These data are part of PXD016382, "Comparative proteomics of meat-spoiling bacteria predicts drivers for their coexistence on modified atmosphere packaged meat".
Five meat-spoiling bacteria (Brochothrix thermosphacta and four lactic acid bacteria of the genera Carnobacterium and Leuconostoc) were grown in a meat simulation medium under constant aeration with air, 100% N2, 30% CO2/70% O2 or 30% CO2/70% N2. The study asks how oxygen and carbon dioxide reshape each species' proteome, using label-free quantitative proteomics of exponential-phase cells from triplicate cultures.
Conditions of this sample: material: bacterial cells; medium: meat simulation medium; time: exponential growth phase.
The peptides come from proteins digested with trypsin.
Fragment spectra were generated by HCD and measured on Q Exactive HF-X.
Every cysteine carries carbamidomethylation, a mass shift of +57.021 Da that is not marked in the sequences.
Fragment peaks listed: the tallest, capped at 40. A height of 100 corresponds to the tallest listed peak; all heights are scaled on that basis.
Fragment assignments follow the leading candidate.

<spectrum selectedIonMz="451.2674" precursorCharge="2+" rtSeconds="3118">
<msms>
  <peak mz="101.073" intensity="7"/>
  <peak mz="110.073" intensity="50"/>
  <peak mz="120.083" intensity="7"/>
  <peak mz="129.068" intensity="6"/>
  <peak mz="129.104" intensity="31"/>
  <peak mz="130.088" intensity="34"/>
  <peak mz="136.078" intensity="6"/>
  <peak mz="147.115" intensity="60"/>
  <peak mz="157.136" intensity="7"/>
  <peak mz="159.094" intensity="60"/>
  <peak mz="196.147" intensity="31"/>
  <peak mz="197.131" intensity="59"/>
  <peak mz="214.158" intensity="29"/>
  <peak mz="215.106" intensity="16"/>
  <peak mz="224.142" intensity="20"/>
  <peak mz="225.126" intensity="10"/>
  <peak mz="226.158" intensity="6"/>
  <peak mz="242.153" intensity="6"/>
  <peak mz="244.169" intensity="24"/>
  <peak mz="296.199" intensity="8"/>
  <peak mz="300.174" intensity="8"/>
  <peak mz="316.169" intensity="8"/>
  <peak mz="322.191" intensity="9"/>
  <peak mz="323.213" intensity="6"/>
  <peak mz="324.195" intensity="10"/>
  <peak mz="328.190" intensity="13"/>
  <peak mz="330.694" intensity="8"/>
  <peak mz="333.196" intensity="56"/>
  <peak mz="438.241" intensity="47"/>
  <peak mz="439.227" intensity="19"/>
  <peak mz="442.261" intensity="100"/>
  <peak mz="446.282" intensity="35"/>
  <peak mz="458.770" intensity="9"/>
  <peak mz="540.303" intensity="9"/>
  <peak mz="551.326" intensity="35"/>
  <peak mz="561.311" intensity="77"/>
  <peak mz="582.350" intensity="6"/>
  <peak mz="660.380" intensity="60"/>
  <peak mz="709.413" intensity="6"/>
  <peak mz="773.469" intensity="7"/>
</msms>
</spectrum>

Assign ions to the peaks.
101.073 → a1
129.104 → y1-H2O
130.088 → y1-NH3
147.115 → y1
159.094 → Imm-W
214.158 → a2
215.106 → internal-VD
224.142 → b2-H2O
225.126 → b2-NH3
242.153 → b2
300.174 → internal-LW
316.169 → y2-NH3
323.213 → b3-H2O
324.195 → b3-NH3
328.190 → internal-LVD
330.694 → y5 2+
333.196 → y2
438.241 → b4-H2O
439.227 → b4-NH3
442.261 → precursor-H2O 2+
446.282 → y3
551.326 → b5-H2O
561.311 → y4
660.380 → y5
773.469 → y6

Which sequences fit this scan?
QLVDLWK, probability 99%